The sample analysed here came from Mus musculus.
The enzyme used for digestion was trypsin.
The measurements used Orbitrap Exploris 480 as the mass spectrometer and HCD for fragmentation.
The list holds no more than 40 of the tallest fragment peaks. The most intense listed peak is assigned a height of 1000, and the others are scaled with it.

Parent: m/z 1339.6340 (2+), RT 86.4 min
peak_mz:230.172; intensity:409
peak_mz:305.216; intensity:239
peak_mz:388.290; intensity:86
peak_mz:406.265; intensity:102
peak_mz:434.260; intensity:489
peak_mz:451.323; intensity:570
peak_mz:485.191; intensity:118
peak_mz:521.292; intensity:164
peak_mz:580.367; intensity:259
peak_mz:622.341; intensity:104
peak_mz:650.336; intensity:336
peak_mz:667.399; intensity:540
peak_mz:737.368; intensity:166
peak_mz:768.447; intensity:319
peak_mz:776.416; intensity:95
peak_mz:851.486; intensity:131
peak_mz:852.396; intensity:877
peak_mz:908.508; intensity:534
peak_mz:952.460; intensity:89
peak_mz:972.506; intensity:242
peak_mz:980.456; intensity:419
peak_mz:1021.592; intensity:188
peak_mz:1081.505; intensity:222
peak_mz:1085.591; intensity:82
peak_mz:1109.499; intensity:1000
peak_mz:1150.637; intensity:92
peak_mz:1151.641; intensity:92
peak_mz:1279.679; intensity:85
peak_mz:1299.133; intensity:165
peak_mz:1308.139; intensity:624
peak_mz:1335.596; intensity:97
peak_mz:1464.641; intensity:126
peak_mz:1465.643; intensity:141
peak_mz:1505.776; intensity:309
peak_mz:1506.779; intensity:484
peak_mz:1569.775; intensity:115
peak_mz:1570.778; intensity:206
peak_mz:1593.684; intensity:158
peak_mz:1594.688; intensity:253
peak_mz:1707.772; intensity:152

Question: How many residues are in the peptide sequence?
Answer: Peptide length = 18 residues.

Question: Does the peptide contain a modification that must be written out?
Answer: Yes, the peptide is modified: a TMTpro tag on the N-terminus, oxidation on M14 and a TMTpro tag on K18.

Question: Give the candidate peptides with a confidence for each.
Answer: [+304.2071]-ESESDQEPEEEIGM[+15.9949]TSEK[+304.2071]
Conf.: confident, 99%

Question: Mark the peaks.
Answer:
1109.499	b7
852.396	b5
451.323	y1
667.399	y3
908.508	y6-64
434.260	b1
1506.779	y11-64+i
980.456	b6
650.336	b3
768.447	y4
1505.776	y11-64
580.367	y2
1594.688	b11+i
972.506	y6
305.216	whole tag
1081.505	a7
1570.778	y11+i
1021.592	y7-64
737.368	b4
521.292	b2
1593.684	b11
1465.643	b10+i
851.486	y5-64
1464.641	b10
485.191	internal-EPEE
1569.775	y11
622.341	a3
406.265	a1
1335.596	b9
1151.641	y8-64+i
1150.637	y8-64
952.460	a6
1279.679	y9-64
1085.591	y7

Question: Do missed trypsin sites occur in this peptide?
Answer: Zero missed sites.

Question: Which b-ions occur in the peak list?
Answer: b1, b2, b3, b4, b5, b6, b7, b9, b10 and b11.

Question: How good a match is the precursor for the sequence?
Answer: Since the calculated m/z is 1339.6277, the error works out to +4.7 ppm.

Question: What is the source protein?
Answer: Ankyrin-2 (Ank2, Q8C8R3), residues 1425 to 1442.